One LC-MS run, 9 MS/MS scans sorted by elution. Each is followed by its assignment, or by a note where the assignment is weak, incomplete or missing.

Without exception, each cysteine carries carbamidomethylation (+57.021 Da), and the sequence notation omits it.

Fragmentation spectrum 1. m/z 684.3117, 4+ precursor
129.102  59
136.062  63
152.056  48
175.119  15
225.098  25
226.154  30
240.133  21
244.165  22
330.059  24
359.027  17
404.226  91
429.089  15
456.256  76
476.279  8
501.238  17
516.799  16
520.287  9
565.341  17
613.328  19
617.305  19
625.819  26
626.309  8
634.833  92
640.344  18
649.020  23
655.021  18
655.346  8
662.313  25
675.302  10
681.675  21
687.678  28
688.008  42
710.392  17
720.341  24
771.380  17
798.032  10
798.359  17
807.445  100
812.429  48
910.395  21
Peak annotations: 175.119 = y1 +R, 476.279 = y4 +TLS, 710.392 = y6 +PH, 807.445 = y7 +P, 404.226 = y7++, 516.799 = y9++ +PK, 771.380 = y14++, 720.341 = y19+++, 910.395 = y16-NH3++
Proposed peptide: GSTTNDPPKQS[+79.9663]PGSTS[+79.9663]PKPPHTLSR [40%]; else GSTTNDPPKQS[+79.9663]PGS[+79.9663]TSPKPPHTLSR [15%]; else GSTTNDPPKQS[+79.9663]PGST[+79.9663]SPKPPHTLSR [10%]; else GS[+79.9663]TTNDPPKQSPGSTS[+79.9663]PKPPHTLSR [5%]
Too few site-determining ions to place the modification firmly.
Observed mass: 2733.218 Da

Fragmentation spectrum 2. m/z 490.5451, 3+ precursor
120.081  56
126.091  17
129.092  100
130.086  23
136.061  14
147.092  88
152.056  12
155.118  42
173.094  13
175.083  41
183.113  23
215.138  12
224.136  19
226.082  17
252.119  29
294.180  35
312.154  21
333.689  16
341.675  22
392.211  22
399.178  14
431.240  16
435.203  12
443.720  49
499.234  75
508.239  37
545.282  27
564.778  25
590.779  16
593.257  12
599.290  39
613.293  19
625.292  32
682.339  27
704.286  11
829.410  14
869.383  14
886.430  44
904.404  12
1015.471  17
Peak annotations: 294.180 = y2 +FK, 431.240 = y3 +H, 545.282 = y4 +N, 682.339 = y5 +H, 341.675 = y5++, 829.410 = y6 +F, 886.430 = y7 +G, 443.720 = y7++, 1015.471 = y8 +E, 508.239 = y8++, 564.778 = y9++ +L, 130.086 = y1-NH3, 435.203 = y7-NH3++, 499.234 = y8-H2O++, 599.290 = y10-H3PO4++, 399.178 = internal FHN, 120.081 = imm. F
Proposed peptide: SSS[+79.9663]LEGFHNHFK [70%]; else S[+79.9663]SSLEGFHNHFK [15%]; else SS[+79.9663]SLEGFHNHFK [10%]
Too few site-determining ions to place the modification firmly.
Observed mass: 1468.613 Da

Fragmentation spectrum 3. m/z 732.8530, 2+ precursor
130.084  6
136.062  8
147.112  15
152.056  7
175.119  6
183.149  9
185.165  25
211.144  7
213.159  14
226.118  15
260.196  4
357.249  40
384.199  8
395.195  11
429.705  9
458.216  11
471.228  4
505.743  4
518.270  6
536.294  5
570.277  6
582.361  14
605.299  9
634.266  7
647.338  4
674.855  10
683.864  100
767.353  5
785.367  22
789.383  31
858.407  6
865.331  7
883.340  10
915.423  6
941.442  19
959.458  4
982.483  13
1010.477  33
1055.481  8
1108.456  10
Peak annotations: 147.112 = y1 +K, 260.196 = y2 +L, 357.249 = y3 +P, 582.361 = y5 +PQ, 883.340 = b7, 1108.456 = b9 +PQ, 130.084 = y1-NH3, 384.199 = b4-H3PO4, 570.277 = b5-H3PO4, 785.367 = b7-H3PO4, 865.331 = b7-H2O, 1010.477 = b9-H3PO4, 505.743 = b9-H3PO4++, 683.864 = precursor-H3PO4++, 183.149 = internal PL-CO, 211.144 = internal PL, 226.118 = internal QP
Proposed peptide: TRGS[+79.9663]WSQPQPLK [80%]; else T[+79.9663]RGSWSQPQPLK [15%]
Too few site-determining ions to place the modification firmly.
Observed mass: 1463.691 Da

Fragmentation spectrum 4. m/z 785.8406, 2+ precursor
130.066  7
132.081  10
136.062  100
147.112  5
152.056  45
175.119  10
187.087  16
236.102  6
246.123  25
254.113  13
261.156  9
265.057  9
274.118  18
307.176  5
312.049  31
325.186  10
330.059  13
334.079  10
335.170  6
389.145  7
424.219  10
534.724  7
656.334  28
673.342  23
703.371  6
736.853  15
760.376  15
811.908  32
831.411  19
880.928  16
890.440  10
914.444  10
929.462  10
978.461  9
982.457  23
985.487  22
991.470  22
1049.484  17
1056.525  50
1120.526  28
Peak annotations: 175.119 = y1 +R, 673.342 = y5, 760.376 = y6 +S, 831.411 = y7 +A, 978.461 = y8 +M[+15.9949], 1049.484 = y9 +A, 1120.526 = y10 +A, 265.057 = b2 +S[+79.9663]P, 914.444 = y8-CH4SO, 985.487 = y9-CH4SO, 1056.525 = y10-CH4SO, 254.113 = b3-H3PO4, 334.079 = b3-H2O, 424.219 = b5-H3PO4, 736.853 = precursor-H3PO4++
Proposed peptide: S[+79.9663]PSVAAM[+15.9949]ASPQLCR [98%]
Observed mass: 1569.667 Da

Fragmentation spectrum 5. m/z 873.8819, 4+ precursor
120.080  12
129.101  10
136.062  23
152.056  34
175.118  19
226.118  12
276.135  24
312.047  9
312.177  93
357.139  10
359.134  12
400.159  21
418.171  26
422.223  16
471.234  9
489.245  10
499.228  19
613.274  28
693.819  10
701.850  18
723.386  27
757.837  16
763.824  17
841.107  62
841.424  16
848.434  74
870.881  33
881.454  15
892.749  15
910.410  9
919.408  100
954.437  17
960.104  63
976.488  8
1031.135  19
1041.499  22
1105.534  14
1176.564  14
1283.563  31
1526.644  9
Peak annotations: 175.118 = y1 +R, 312.177 = y2 +H, 723.386 = y6, 881.454 = y8 +GT, 757.837 = y14++, 870.881 = y16++ +PE, 919.408 = y17++ +P, 613.274 = y17+++, 892.749 = y26+++, 960.104 = y28+++ +SD, 1031.135 = y30+++ +NV, 910.410 = y17-H2O++, 418.171 = b4-H3PO4, 120.080 = imm. F
Proposed peptide: SS[+79.9663]FNVSDVARPEAAGSPPEEGGCTEGTPAKDHR [35%]; else S[+79.9663]SFNVSDVARPEAAGSPPEEGGCTEGTPAKDHR [35%]; else SSFNVSDVARPEAAGS[+79.9663]PPEEGGCTEGTPAKDHR [15%]
Too few site-determining ions to place the modification firmly.
Observed mass: 3491.498 Da

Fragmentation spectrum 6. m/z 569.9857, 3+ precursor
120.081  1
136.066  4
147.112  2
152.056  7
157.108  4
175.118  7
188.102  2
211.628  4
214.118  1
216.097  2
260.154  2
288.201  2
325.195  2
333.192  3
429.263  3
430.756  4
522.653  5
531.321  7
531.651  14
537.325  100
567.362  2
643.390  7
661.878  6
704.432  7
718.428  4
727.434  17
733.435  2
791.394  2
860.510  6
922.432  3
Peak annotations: 175.118 = y1 +R, 288.201 = y2 +I, 325.195 = b3 +RPA, 211.628 = b4++ +P, 260.154 = b5++ +P, 733.435 = b7 +LT, 157.108 = y1-H2O, 567.362 = y5-H3PO4, 643.390 = y12-H3PO4++, 727.434 = y14-H3PO4++, 661.878 = b13-H3PO4++, 718.428 = b14-H3PO4++, 537.325 = precursor-H3PO4+++
Proposed peptide: RPAPPLTPGRLPS[+79.9663]IR [98%]
Observed mass: 1706.935 Da

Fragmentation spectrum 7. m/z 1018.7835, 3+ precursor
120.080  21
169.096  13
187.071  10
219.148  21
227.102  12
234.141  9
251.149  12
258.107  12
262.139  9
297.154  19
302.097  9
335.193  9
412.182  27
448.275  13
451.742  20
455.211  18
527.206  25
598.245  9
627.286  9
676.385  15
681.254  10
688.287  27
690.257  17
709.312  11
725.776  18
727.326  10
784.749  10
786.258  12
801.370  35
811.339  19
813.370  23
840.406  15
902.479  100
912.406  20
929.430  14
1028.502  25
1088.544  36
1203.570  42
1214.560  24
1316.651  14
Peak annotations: 262.139 = y2 +DK, 786.258 = y6, 688.287 = y6-H3PO4, 801.370 = y7-H3PO4, 929.430 = y8-H3PO4, 1028.502 = y9-H3PO4, 1214.560 = y11-H3PO4, 813.370 = y15-H3PO4++, 219.148 = a2, 297.154 = internal PAQ, 302.097 = internal DGE, 412.182 = internal PAEN, 527.206 = internal PAEND, 598.245 = internal PAQDGE, 120.080 = imm. F
Proposed peptide: FVPAENDSILMNPAQDGEVQLS[+79.9663]QNDDK [90%]
Observed mass: 3053.329 Da

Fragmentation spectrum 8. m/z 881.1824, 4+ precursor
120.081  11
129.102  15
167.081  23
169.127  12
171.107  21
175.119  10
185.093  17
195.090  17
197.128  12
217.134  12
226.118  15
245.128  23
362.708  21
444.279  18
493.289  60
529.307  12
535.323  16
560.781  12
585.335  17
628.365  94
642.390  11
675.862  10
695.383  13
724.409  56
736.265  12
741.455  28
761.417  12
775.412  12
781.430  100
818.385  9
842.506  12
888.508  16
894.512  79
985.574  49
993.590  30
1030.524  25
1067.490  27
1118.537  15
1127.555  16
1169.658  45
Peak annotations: 444.279 = y4, 628.365 = y6 +PS, 741.455 = y7 +L, 888.508 = y8 +F, 985.574 = y9 +P, 493.289 = y9++, 1169.658 = y11 +PS, 585.335 = y11++, 129.102 = y1-H2O, 675.862 = y13-NH3++, 736.265 = b6-H2O, 120.081 = imm. F
Proposed peptide: ESS[+79.9663]VDRPTFLDKDGGLVEEPTPSPFLPSPSLK [25%]; else ES[+79.9663]SVDRPTFLDKDGGLVEEPTPSPFLPSPSLK [25%]
Too few site-determining ions to place the modification firmly.
Observed mass: 3520.700 Da

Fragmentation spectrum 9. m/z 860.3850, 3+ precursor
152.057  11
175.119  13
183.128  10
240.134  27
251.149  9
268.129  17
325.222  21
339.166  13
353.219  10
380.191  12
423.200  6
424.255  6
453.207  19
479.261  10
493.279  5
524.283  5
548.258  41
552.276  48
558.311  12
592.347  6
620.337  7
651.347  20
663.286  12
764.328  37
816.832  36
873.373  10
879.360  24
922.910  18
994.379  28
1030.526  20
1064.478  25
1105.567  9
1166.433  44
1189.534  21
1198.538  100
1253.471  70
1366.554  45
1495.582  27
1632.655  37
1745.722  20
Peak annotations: 175.119 = y1 +R, 548.258 = y4 +QNM, 663.286 = y5 +D, 764.328 = y6 +T, 879.360 = y7 +D, 994.379 = y8 +D, 1166.433 = y10 +GD, 1253.471 = y11 +S, 1366.554 = y12 +L, 1495.582 = y13 +E, 1632.655 = y14 +H, 816.832 = y14++, 1745.722 = y15 +L, 873.373 = y15++, 922.910 = y16++ +V, 240.134 = b3-H3PO4, 353.219 = b4-H3PO4, 424.255 = b5-H3PO4, 558.311 = b11-H3PO4++, 251.149 = internal LH, 380.191 = internal LHE, 479.261 = internal VLHE, 493.279 = internal LHEL
Proposed peptide: LS[+79.9663]GLANVVLHELSGDDDTDQNMR [99%]
Observed mass: 2578.133 Da

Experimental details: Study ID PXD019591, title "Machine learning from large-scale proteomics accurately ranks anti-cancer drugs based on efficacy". The specimen is from Homo sapiens. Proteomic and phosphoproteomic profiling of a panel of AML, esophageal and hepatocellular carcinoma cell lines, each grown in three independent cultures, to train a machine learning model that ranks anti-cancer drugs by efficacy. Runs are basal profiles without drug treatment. Proteins were proteolysed with trypsin. Acquisition was done on Q Exactive Plus.